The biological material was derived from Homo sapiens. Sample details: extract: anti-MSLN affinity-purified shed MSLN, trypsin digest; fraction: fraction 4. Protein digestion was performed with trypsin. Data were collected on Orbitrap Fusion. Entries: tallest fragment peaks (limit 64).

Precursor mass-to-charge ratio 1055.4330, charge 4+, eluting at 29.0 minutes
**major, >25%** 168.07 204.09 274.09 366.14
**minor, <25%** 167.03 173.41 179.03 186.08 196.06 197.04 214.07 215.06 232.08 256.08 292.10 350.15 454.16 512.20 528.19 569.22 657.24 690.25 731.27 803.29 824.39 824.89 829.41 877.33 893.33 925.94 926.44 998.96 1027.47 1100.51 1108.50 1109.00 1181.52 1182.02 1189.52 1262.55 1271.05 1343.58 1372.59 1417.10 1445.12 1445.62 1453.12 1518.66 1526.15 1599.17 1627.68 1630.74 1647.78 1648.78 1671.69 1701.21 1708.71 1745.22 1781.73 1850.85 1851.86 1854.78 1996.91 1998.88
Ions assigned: none made
Best match: unidentified